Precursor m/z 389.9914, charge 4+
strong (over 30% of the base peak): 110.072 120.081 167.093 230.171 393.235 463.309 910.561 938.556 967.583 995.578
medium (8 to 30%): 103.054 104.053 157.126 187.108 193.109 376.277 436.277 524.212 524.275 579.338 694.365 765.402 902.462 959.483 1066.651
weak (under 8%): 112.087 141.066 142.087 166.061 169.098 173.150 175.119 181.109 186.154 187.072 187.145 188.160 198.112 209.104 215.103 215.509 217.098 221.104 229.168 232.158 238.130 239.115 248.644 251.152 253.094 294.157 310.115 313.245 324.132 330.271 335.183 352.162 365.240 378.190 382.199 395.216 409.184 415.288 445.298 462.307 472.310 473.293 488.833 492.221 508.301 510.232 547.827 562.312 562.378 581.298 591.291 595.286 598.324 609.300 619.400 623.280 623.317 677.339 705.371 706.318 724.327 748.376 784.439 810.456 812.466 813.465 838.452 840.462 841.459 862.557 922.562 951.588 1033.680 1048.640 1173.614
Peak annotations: 376.28 is y(1), 463.31 is y(2), 232.16 is y(2)++, 562.38 is y(3), 619.40 is y(4), 488.83 is y(5)++, 1033.68 is y(6), 393.24 is b(1), 524.28 is b(2), 581.30 is b(3), 938.56 is b(4), 995.58 is b(5), 547.83 is b(6)++, 445.30 is y(2)-H2O, 365.24 is a(1), 910.56 is a(4), 967.58 is a(5), 472.31 is internal GK[TMT6plex]G, 104.05 is M immonium, 230.17 is tag ion
Top hit: [TMT6plex]-YMGK[TMT6plex]GVSK[TMT6plex]
How sure: 0.99
Modified residues: a TMT 6/10/11-plex tag on the N-terminus, a TMT 6/10/11-plex tag on K4 and a TMT 6/10/11-plex tag on K8
Theoretical neutral mass: 1555.9365 Da
Precursor mass error: +0.0 ppm
Backbone bonds with an ion: 7 of 7
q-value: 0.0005
Order taken from the database: none

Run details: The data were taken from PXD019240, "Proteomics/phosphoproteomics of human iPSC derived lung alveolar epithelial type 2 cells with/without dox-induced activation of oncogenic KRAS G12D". Origin (species): Homo sapiens. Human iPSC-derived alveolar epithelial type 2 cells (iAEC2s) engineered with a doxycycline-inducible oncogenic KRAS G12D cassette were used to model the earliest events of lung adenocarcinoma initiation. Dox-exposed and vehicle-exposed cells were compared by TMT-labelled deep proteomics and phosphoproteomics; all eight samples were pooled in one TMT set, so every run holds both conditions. Sample conditions: strain: iPSC line with NKX2-1 GFP and SFTPC tdTomato reporters; material: iPSC-derived alveolar epithelial type 2 cells; genotype: doxycycline-inducible KRAS G12D in AAVS1; extract: whole proteome; tmt mix: doxycycline vs vehicle. Enzyme used for proteolysis: trypsin. The instrument in this experiment was Q Exactive HF-X. Peaks come from MaxQuant's processed lists, in which most multiply charged fragments are given as 1+.